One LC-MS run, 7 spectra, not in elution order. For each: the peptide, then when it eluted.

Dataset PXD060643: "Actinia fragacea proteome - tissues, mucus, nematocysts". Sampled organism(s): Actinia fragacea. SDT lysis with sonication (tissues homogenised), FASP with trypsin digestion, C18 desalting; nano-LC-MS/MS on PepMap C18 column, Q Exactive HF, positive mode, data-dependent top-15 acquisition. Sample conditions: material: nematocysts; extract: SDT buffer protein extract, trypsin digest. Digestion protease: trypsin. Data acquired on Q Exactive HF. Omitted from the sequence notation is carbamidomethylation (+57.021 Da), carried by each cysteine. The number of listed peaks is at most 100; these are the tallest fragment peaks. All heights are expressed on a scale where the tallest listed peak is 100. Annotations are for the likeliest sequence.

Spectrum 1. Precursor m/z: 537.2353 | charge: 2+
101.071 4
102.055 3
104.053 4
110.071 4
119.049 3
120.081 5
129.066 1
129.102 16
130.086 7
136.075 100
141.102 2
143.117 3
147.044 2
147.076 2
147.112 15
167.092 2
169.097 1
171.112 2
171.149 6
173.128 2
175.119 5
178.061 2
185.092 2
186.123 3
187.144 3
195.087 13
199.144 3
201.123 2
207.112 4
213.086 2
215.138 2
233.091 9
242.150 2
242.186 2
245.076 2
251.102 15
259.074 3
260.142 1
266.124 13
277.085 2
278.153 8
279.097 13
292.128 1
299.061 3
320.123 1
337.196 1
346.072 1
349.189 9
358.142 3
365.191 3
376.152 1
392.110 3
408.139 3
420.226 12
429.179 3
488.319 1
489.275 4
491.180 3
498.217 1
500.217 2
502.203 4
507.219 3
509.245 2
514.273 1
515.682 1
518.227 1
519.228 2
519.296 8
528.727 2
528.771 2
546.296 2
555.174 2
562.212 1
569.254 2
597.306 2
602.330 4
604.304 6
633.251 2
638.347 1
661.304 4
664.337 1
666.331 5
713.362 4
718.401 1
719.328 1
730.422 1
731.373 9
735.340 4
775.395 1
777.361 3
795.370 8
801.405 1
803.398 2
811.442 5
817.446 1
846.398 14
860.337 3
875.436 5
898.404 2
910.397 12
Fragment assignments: {"102.055": "imm(E)", "104.053": "imm(M)", "129.102": "y1-H2O", "130.086": "y1-NH3", "136.075": "imm(Y)", "143.117": "internal-VA-CO", "147.112": "y1", "171.112": "internal-VA", "242.150": "internal-VAA", "245.076": "internal-DE", "251.102": "a2", "259.074": "internal-EM[+15.9949]-H2O", "260.142": "y2-H2O", "277.085": "internal-EM[+15.9949]", "278.153": "y2", "279.097": "b2", "349.189": "y3", "358.142": "internal-EM[+15.9949]V-H2O", "376.152": "internal-EM[+15.9949]V", "392.110": "internal-DEM[+15.9949]", "408.139": "b3", "420.226": "y4", "491.180": "b4-CH4SO", "519.296": "y5", "528.727": "p-NH3++", "555.174": "b4", "602.330": "y6-CH4SO", "666.331": "y6", "731.373": "y7-CH4SO", "777.361": "y7-H2O", "795.370": "y7", "846.398": "y8-CH4SO", "910.397": "y8"}
Sequences that fit: {"YDEM[+15.9949]VAAMK": 0.99}
tR = 24.0 min

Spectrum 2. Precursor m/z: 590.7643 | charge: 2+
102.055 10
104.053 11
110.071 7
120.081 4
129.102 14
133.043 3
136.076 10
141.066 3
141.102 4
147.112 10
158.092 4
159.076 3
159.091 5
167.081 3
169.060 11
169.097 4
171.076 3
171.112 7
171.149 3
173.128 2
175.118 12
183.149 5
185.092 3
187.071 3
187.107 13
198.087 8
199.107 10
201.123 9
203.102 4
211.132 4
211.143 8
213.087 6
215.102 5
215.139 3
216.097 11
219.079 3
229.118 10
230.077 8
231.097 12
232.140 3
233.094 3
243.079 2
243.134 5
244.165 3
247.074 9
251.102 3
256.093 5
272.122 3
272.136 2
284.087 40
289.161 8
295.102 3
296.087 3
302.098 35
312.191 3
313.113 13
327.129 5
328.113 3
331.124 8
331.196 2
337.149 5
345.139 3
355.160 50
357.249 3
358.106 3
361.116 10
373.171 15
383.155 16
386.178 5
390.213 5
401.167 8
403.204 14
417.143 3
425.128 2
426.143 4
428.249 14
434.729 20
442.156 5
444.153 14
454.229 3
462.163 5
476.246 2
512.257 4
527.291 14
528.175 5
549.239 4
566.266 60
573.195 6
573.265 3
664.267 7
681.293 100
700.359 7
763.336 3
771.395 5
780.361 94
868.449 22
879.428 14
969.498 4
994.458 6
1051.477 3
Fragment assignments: {"102.055": "a1", "136.076": "imm(Y)", "158.092": "y1-NH3", "159.076": "a2", "169.060": "b2-H2O", "175.118": "y1", "187.071": "b2", "187.107": "internal-DV-CO", "215.102": "internal-DV", "232.140": "y2", "272.122": "internal-GDV", "272.136": "y3-NH3", "284.087": "b3-H2O", "289.161": "y3", "302.098": "b3", "373.171": "a4", "383.155": "b4-H2O", "386.178": "y4-NH3", "401.167": "b4", "403.204": "y4", "549.239": "y5-NH3", "566.266": "y5", "664.267": "y6-NH3", "681.293": "y6", "763.336": "y7-NH3", "780.361": "y7", "879.428": "y8", "994.458": "y9", "1051.477": "y10"}
Sequences that fit: {"EGDVVDYNGGR": 0.99}
Another precursor seems to contribute: IPTPAGTNPPSK (2+, m/z 590.32): y1 147.112, b2 211.143, b3 312.191, y3 331.196, y4 428.249, y7 700.359, y8 771.395, y9 868.449, y10 969.498
tR = 22.8 min

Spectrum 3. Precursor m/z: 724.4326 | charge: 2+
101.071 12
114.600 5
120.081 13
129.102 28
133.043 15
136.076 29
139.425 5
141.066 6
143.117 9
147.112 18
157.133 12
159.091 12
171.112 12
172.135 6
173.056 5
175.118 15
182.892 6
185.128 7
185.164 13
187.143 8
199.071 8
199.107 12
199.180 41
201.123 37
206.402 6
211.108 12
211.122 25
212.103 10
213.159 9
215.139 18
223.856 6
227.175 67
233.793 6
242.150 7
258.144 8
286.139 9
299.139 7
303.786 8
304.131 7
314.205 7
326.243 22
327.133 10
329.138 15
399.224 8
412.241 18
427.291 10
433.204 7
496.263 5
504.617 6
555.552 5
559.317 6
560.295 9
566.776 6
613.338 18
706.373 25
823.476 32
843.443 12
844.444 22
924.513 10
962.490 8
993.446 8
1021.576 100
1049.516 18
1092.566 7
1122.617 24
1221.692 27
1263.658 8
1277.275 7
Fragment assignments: {"101.071": "imm(Q)", "175.118": "y1", "199.180": "a2", "227.175": "b2", "314.205": "internal-IVT", "326.243": "b3", "399.224": "internal-VTPT", "412.241": "y7++", "427.291": "b4", "613.338": "y5", "823.476": "y7", "1021.576": "y9", "1122.617": "y10", "1221.692": "y11"}
Sequences that fit: {"IIVTPTPLPQNVR": 0.99}
tR = 50.5 min

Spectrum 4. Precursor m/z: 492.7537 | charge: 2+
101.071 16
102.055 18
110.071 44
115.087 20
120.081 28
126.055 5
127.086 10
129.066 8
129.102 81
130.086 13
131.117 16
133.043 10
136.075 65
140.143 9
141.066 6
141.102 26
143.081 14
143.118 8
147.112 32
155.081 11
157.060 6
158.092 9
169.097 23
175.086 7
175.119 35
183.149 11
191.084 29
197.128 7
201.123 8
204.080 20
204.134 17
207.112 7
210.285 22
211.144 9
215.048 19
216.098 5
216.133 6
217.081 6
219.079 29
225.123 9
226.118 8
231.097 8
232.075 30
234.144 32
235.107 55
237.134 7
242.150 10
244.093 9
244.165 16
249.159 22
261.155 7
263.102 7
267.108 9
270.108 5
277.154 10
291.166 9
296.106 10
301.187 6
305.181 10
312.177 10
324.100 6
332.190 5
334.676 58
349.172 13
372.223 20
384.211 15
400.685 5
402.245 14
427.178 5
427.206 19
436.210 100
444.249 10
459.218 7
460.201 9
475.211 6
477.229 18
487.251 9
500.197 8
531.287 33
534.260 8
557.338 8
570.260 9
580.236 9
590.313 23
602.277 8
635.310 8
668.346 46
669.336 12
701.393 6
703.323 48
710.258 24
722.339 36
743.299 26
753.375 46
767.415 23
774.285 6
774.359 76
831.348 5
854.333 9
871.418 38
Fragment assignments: {"129.102": "y1-H2O", "130.086": "y1-NH3", "147.112": "y1", "183.149": "a2", "211.144": "b2", "226.118": "internal-AGP", "244.093": "internal-DAG", "244.165": "y2", "301.187": "y3", "372.223": "y4", "427.206": "y9-H2O++", "436.210": "y9++", "487.251": "y5", "500.197": "internal-PATDD", "602.277": "y6", "703.323": "y7", "774.359": "y8", "871.418": "y9"}
Sequences that fit: {"IPATDDAGPK": 0.99}
tR = 15.5 min

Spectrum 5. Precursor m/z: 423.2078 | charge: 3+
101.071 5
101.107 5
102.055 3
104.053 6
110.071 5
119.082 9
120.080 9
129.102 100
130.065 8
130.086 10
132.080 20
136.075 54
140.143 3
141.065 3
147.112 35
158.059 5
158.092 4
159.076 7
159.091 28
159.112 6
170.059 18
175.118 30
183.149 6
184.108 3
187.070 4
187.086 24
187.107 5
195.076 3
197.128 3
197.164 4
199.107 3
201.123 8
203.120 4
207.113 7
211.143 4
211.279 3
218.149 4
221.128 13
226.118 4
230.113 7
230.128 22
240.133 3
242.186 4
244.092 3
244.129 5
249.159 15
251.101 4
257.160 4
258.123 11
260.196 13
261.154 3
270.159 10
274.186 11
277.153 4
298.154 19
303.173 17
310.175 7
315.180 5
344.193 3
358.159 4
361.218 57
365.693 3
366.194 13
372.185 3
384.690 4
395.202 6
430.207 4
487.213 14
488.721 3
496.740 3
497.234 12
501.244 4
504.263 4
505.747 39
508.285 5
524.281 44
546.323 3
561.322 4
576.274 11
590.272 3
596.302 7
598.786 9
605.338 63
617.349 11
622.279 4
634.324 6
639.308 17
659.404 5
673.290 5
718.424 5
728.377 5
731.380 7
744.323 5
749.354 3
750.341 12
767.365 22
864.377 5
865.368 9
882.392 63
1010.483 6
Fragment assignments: {"101.071": "imm(Q)", "101.107": "imm(K)", "136.075": "imm(Y)", "158.092": "y1-NH3", "159.091": "imm(W)", "159.112": "internal-SV-CO", "175.118": "y1", "187.107": "internal-SV", "230.128": "a2", "244.092": "internal-DQ", "244.129": "internal-KD", "251.101": "internal-YS", "257.160": "y2-NH3", "258.123": "b2", "274.186": "y2", "315.180": "internal-WK", "344.193": "y3-NH3", "361.218": "y3", "372.185": "internal-KDQ", "430.207": "internal-WKD", "487.213": "internal-KDQD", "496.740": "y8-H2O++", "497.234": "y8-NH3++", "501.244": "b4", "505.747": "y8++", "524.281": "y4", "590.272": "y9-NH3++", "598.786": "y9++", "622.279": "y5-NH3", "639.308": "y5", "744.323": "b6", "749.354": "y6-H2O", "750.341": "y6-NH3", "767.365": "y6", "864.377": "y7-H2O", "865.368": "y7-NH3", "882.392": "y7", "1010.483": "y8"}
Sequences that fit: {"AWKDQDYSVR": 0.99}
tR = 23.1 min

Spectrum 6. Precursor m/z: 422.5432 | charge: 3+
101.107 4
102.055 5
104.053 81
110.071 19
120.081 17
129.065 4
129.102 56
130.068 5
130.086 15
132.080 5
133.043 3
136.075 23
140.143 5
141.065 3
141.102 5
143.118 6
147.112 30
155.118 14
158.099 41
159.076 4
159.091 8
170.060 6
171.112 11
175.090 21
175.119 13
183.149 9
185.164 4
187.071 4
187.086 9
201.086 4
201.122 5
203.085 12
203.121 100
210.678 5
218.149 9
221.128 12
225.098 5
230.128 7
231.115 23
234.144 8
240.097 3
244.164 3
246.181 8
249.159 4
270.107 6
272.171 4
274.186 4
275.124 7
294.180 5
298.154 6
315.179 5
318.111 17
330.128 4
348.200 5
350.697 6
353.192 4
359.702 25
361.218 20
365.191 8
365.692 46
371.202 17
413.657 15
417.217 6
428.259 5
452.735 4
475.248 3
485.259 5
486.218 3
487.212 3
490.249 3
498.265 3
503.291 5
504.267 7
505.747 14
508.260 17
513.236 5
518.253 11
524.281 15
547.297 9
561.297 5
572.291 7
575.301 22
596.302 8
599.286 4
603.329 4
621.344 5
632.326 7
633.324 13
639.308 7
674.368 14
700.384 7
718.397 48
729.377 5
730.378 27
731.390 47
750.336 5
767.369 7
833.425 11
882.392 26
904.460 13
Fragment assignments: {"101.107": "imm(K)", "104.053": "imm(M)", "110.071": "imm(H)", "129.102": "y1-H2O", "130.086": "y1-NH3", "147.112": "y1", "203.121": "a2", "231.115": "b2", "234.144": "y2", "318.111": "internal-MAD", "348.200": "internal-PLH", "350.697": "y6-H2O++", "353.192": "y3-H2O", "359.702": "y6++", "371.202": "y3", "417.217": "y7++", "452.735": "y8++", "485.259": "internal-PLHH", "490.249": "y4-H2O", "508.260": "y4", "518.253": "y9++", "572.291": "internal-PLHHS", "603.329": "y5-H2O", "621.344": "y5", "700.384": "y6-H2O", "718.397": "y6", "833.425": "y7", "904.460": "y8"}
Sequences that fit: {"MVMADPLHHSK": 0.99}
Another precursor seems to contribute: AWKDQDYSVR (3+, m/z 423.21): y1 175.119, y2 274.186, y3 361.218, y4 524.281, y5 639.308, y6 767.369, y7 882.392
tR = 23.3 min

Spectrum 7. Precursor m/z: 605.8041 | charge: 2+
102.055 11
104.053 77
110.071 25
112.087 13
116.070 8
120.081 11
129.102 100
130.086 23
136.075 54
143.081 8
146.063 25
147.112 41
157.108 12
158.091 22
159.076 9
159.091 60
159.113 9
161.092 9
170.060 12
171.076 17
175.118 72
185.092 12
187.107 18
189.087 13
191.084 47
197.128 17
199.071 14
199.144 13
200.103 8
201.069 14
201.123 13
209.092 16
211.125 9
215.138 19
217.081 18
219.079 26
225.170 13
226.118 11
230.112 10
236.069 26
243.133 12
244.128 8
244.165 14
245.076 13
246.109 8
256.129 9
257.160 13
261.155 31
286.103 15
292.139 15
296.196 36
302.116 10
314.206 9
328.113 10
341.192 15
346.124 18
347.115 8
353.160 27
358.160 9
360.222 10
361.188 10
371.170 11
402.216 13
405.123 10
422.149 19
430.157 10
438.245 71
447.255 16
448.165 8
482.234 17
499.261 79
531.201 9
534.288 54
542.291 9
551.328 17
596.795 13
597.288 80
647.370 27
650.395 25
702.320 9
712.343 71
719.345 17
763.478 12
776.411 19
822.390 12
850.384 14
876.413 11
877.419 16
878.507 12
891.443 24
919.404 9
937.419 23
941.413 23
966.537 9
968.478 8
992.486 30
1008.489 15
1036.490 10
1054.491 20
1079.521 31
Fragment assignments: {"104.053": "imm(M)", "112.087": "imm(R-NH3)", "136.075": "imm(Y)", "157.108": "y1-H2O", "158.091": "y1-NH3", "175.118": "y1", "257.160": "y2-NH3", "482.234": "b4-NH3", "499.261": "b4", "596.795": "p-H2O++", "597.288": "p-NH3++", "702.320": "b6-NH3", "712.343": "y6", "719.345": "b6", "822.390": "a7", "850.384": "b7", "919.404": "b8-H2O", "937.419": "b8", "941.413": "y8", "1008.489": "a9", "1036.490": "b9", "1054.491": "y9"}
Sequences that fit: {"RLNDYGMSVR": 0.99}
Another precursor seems to contribute: MSTDEISSVNK (2+, m/z 605.78): y1 147.112, b2 219.079, y2 261.155, y3 360.222, y4 447.255, y5 534.288, y6 647.370, y7 776.411, y8 891.443, y9 992.486, y10 1079.521
tR = 25.6 min